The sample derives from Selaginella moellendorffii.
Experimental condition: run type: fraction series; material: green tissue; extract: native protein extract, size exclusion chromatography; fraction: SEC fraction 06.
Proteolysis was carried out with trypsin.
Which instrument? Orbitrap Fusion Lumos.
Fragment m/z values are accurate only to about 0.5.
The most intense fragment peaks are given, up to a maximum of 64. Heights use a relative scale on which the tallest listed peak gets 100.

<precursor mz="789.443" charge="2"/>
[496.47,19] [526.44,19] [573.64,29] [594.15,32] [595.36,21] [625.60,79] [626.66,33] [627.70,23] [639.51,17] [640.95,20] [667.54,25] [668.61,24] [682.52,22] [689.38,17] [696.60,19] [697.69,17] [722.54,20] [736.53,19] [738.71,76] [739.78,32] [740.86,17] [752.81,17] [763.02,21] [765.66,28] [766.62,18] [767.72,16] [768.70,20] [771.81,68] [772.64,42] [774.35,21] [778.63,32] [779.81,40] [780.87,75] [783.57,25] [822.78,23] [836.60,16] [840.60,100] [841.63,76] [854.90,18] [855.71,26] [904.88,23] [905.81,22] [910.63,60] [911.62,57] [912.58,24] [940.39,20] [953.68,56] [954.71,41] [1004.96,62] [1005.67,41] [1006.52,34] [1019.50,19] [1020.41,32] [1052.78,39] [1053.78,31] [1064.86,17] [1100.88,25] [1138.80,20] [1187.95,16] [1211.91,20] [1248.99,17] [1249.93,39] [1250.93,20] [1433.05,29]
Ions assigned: y4 at 496.47 | y6 +TV at 696.60 | y7 +S at 783.57 | y8 +G at 840.60 | y9 +I at 953.68 | y10 +V at 1052.78 | b5 at 526.44 | b6 +V at 625.60 | b7 +I at 738.71 | b12 at 1211.91 | b11-H2O at 1064.86 | p-H2O++ at 780.87 | b6 13C at 626.66 | b7 13C at 739.78 | y9 13C at 954.71 | y10 13C at 1053.78
Assignment: VLEALVIGSTVEGYK
Chance of being right: 99%
Also possible: none
PTMs: none
Formula: C72H120N16O23
Share of listed intensity explained: 33%
Bonds covered: 7 of 14
Observed mass: 1576.871 Da